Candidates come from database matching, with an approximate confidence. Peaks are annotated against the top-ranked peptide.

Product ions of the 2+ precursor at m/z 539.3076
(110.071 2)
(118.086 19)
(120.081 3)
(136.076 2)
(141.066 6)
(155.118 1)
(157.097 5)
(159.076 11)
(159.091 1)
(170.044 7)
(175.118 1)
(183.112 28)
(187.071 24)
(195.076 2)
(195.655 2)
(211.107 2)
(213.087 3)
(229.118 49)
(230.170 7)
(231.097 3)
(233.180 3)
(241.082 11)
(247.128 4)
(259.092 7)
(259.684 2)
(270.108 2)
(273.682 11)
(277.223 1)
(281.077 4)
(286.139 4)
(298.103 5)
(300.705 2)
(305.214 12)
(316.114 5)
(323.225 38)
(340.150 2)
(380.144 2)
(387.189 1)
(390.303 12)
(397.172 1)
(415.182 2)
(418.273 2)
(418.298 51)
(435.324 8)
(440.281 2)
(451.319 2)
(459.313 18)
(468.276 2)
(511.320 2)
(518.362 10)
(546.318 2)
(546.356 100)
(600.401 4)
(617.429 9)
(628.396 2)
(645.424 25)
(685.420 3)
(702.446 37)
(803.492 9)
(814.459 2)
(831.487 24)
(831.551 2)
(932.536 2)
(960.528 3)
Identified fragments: y1 (118.086), y2 (247.128), b1 (418.298), b2 (546.356), b3 (645.424), b4 (702.446), b5 (831.487), b6 (960.528), y2-18 (229.118), y4-18 (415.182), b3-17 (628.396), b4-17 (685.420), b5-17 (814.459), a1 (390.303), a2 (518.362), a3 (617.429), a5 (803.492), a6 (932.536), int(VG) (157.097), int(GE-28) (159.076), int(GE) (187.071), int(EE-28) (231.097), int(EE-18) (241.082), int(EE) (259.092), int(VGE) (286.139), int(GEE-18) (298.103), int(GEE) (316.114), whole tag (305.214)
First choice: (tmtpro)-LQVGEEV (confidence 99%)
Mods: a TMTpro tag on the N-terminus
Elemental formula: C41[13C]7H81N9[15N]2O16
Theoretical neutral mass: 1076.6038 Da
Error: -3.0 ppm
Explained intensity: 72%
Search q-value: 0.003
Protein match: Complement C1q subcomponent subunit C (C1QC, P02747)
Protein positions: 211-217
Taxon: Homo sapiens
Measured neutral mass: 1076.601 Da
Stretches of unproven order: none

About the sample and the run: The sample material stems from Homo sapiens. Protease for the digest: trypsin. The instrument in this experiment was Orbitrap Exploris 480; ions were fragmented by HCD.